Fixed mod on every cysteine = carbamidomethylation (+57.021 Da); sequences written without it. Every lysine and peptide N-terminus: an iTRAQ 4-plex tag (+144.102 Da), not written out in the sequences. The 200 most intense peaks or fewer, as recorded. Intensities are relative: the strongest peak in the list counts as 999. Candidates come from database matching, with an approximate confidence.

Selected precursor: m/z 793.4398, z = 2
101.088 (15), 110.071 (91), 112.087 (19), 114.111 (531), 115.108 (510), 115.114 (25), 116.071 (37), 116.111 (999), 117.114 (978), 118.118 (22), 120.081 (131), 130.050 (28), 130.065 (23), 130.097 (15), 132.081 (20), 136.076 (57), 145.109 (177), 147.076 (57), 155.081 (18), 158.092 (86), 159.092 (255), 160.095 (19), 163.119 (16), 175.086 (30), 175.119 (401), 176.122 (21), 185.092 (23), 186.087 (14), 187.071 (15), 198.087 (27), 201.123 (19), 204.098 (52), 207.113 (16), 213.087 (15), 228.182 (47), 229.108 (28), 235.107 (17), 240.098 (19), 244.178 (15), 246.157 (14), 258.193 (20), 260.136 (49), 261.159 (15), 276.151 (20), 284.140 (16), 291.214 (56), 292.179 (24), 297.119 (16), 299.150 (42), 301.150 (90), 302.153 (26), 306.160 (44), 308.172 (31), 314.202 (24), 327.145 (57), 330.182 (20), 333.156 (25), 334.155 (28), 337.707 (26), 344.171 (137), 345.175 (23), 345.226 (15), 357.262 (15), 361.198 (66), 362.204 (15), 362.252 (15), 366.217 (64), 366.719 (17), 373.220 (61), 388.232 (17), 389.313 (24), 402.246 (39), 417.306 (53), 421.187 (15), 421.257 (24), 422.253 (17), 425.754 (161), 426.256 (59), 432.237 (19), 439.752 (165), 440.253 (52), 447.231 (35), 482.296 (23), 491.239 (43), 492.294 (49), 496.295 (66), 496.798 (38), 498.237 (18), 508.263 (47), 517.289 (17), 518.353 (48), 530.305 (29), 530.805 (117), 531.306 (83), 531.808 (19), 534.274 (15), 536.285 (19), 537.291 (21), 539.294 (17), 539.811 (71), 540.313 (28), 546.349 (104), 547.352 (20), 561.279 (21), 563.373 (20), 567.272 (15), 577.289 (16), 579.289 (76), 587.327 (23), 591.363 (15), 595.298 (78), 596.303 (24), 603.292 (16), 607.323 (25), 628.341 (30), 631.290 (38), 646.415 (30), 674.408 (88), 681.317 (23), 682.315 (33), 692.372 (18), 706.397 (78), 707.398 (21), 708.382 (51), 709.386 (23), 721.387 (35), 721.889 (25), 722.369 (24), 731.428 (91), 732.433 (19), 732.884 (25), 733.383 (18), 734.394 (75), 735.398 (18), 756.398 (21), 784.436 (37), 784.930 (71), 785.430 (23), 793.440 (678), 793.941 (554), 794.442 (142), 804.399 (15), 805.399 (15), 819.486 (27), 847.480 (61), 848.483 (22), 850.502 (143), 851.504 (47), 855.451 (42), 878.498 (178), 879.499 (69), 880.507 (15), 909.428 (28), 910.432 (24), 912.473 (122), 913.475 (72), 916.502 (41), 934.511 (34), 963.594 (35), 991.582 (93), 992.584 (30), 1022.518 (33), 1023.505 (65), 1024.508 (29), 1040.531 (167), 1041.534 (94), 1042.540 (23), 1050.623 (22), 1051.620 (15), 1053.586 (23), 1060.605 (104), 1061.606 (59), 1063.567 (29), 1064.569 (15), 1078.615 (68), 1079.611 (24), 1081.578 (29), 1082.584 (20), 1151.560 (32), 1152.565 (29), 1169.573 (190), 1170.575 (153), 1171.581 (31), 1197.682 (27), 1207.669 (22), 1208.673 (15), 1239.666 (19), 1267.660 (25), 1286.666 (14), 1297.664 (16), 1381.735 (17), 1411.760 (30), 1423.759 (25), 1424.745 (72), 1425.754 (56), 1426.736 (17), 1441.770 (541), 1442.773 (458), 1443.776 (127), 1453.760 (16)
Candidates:
1. KEQGFLSFWR 99%
Modifications: only the fixed ones; Calculated monoisotopic mass: 1584.8656 Da; Bond coverage: 9 of 9; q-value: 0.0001; Protein match: ADP/ATP translocase 1 (Slc25a4, P48962); Protein positions: 63-72; Organism: Mus musculus; Residues the ladder does not order: none
Peak assignments:
| m/z | ion |
|---|---|
| 112.087 | immonium R-NH3 |
| 114.111 | reporter |
| 115.108 | reporter |
| 115.114 | reporter |
| 116.111 | reporter |
| 117.114 | reporter |
| 118.118 | reporter iso1 |
| 120.081 | immonium F |
| 145.109 | intact tag |
| 158.092 | y1-NH3+ |
| 159.092 | immonium W |
| 160.095 | immonium W iso1 |
| 175.119 | y1+ |
| 176.122 | y1+ iso1 |
| 186.087 | internal QG |
| 201.123 | internal LS |
| 207.113 | internal SF-CO |
| 235.107 | internal SF |
| 261.159 | internal FL |
| 306.160 | internal FW-CO |
| 333.156 | internal QGF |
| 334.155 | internal FW |
| 344.171 | y2-NH3+ |
| 345.175 | y2-NH3+ iso1 |
| 361.198 | y2+ |
| 362.204 | y2+ iso1 |
| 389.313 | a1+ |
| 417.306 | b1+ |
| 421.187 | internal SFW |
| 439.752 | b5++ |
| 440.253 | b5++ iso1 |
| 491.239 | y3-NH3+ |
| 496.295 | b6++ |
| 496.798 | b6++ iso1 |
| 508.263 | y3+ |
| 518.353 | a2+ |
| 530.805 | b7-H2O++ |
| 531.306 | b7-H2O++ iso1 |
| 531.808 | b7-H2O++ iso2 |
| 534.274 | internal LSFW |
| 539.811 | b7++ |
| 540.313 | b7++ iso1 |
| 546.349 | b2+ |
| 547.352 | b2+ iso1 |
| 577.289 | y4-H2O+ |
| 595.298 | y4+ |
| 596.303 | y4+ iso1 |
| 646.415 | a3+ |
| 674.408 | b3+ |
| 708.382 | y5+ |
| 709.386 | y5+ iso1 |
| 731.428 | b4+ |
| 732.433 | b4+ iso1 |
| 784.436 | parent-H2O++ |
| 784.930 | parent-NH3++ |
| 785.430 | parent-NH3++ iso1 |
| 793.440 | parent++ |
| 793.941 | parent++ iso1 |
| 794.442 | parent++ iso2 |
| 850.502 | a5+ |
| 851.504 | a5+ iso1 |
| 855.451 | y6+ |
| 878.498 | b5+ |
| 879.499 | b5+ iso1 |
| 880.507 | b5+ iso2 |
| 912.473 | y7+ |
| 913.475 | y7+ iso1 |
| 991.582 | b6+ |
| 992.584 | b6+ iso1 |
| 1022.518 | y8-H2O+ |
| 1023.505 | y8-NH3+ |
| 1024.508 | y8-NH3+ iso1 |
| 1040.531 | y8+ |
| 1041.534 | y8+ iso1 |
| 1042.540 | y8+ iso2 |
| 1050.623 | a7+ |
| 1051.620 | a7+ iso1 |
| 1060.605 | b7-H2O+ |
| 1061.606 | b7-H2O+ iso1 |
| 1078.615 | b7+ |
| 1079.611 | b7+ iso1 |
| 1151.560 | y9-H2O+ |
| 1152.565 | y9-H2O+ iso1 |
| 1169.573 | y9+ |
| 1170.575 | y9+ iso1 |
| 1171.581 | y9+ iso2 |
| 1207.669 | b8-H2O+ |
| 1208.673 | b8-H2O+ iso1 |
| 1411.760 | b9+ |

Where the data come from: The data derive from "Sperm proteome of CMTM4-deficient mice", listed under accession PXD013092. The sample was sourced from Mus musculus. The sample: material: sperm; itraq mix: Cmtm4 knockout and wild type. Digestion enzyme: trypsin. Acquisition instrument: Q Exactive.